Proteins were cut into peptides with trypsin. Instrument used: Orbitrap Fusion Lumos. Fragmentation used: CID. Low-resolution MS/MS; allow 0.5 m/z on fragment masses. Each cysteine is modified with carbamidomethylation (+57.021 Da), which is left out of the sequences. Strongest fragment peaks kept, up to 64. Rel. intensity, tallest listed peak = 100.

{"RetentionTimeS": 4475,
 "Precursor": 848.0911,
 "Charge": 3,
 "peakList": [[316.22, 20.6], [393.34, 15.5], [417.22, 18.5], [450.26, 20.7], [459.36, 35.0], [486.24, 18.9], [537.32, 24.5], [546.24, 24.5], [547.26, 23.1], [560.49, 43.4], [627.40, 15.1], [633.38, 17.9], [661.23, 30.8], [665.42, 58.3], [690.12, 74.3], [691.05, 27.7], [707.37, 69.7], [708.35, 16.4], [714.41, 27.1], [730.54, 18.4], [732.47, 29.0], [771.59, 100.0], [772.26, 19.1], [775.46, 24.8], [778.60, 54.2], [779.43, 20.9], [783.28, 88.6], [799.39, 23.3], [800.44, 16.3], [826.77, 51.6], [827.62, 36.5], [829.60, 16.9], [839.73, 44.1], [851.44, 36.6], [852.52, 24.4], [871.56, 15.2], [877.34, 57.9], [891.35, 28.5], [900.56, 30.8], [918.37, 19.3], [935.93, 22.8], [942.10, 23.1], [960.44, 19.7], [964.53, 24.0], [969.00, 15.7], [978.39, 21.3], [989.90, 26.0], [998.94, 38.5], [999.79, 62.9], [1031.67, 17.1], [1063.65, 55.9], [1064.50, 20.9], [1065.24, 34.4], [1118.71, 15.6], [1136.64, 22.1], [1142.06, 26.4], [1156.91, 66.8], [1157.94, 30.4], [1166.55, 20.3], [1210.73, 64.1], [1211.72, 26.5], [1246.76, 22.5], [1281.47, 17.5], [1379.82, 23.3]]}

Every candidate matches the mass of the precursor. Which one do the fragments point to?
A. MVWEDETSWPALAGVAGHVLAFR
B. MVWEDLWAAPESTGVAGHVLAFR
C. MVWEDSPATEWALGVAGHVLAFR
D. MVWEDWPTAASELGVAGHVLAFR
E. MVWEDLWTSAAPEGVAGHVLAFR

Which one? A, MVWEDETSWPALAGVAGHVLAFR.

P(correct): 99%
Annotation: y21+++ 771.59, y15++ 783.28, y14++ 690.12, y21++ 1156.91, y12 1210.73, y17++ 877.34, y20++ 1063.65, b14-H2O++ 778.60, y16++ 826.77, y19++ 998.94, b5 661.23, b7 891.35, b12-H2O++ 714.41, y12 isotope 1211.72, b4 546.24, y7 799.39, b8 978.39, b8-H2O or b18-H2O++ 960.44, b6-H2O 772.26, b3 417.22, y3 393.34